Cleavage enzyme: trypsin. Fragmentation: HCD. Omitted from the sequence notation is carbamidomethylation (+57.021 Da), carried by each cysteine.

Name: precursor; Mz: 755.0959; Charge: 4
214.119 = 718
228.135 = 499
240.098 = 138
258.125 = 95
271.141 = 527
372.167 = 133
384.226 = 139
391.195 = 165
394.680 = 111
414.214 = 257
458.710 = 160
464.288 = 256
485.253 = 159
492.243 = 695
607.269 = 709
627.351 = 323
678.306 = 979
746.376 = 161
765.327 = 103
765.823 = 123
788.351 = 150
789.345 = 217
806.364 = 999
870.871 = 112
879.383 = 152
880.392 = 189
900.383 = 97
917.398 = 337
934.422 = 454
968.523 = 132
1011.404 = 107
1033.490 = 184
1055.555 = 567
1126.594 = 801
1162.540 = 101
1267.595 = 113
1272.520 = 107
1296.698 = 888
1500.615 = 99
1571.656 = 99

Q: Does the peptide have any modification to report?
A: Modifications to report: none.

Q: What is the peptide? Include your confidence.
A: NIWANFTEEQHQEEVEVQQADTSER [0.99]

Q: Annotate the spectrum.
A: 806.36: y7 | 678.31: y6 | 607.27: y5 | 492.24: y4 | 228.14: b2 | 934.42: y8 | 917.40: y8-NH3 | 414.21: b3 | 789.35: y7-NH3 | 1033.49: y9 | 391.20: y3 | 458.71: y8-H2O 2+ | 485.25: b4 | 788.35: y7-H2O | 372.17: int. WAN | 394.68: y7-H2O 2+ | 1162.54: y10 | 258.13: int. WA

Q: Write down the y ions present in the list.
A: y3, y4, y5, y6, y7, y8, y9 and y10.

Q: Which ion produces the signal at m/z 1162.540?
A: The peak at m/z 1162.540 is the ion y10, which here means the last 10 residues (EVQQADTSER), charge 1+.

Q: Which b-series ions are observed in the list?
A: b2, b3 and b4.